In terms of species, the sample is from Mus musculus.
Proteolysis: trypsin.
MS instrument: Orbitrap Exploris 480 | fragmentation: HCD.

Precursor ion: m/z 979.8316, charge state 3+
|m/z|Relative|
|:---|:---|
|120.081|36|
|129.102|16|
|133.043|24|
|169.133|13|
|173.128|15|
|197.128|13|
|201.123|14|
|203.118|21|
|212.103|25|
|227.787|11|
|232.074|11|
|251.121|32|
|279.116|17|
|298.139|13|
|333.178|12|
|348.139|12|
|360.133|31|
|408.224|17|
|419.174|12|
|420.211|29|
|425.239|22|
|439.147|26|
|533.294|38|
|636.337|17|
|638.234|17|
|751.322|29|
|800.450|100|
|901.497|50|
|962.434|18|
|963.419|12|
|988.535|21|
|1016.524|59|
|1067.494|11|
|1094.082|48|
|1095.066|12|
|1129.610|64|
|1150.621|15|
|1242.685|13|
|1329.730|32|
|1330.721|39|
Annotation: 333.18 y3 +GEK, 420.21 y4 +S, 533.29 y5 +L, 800.45 y8 +PGI, 901.50 y9 +T, 1016.52 y10 +D, 1129.61 y11 +I, 1242.69 y12 +I, 1329.73 y13 +S, 988.54 y19++, 1094.08 y21++ +PN, 1150.62 y22++ +L, 279.12 b2 +FM, 439.15 b3 +C[+57.0215], 638.23 b5 +AQ, 751.32 b6 +L, 962.43 b8 +PN, 129.10 y1-H2O, 251.12 a2, 169.13 int PV-CO, 173.13 int SI-CO, 197.13 int PV, 201.12 int SI, 212.10 int PN, 232.07 int C[+57.0215]A, 360.13 int C[+57.0215]AQ, 408.22 int PNPV, 120.08 immonium F, 133.04 immonium C(cam)
Best match: FMC[+57.0215]AQLPNPVLDSISIIDTPGILSGEK with a sodium ion in place of a proton (+21.982 Da) (unlocalised) - highly likely, 90%
Protein: EH domain-containing protein 1 (Ehd1, Q9WVK4); Position in protein: 136-162; Species: Mus musculus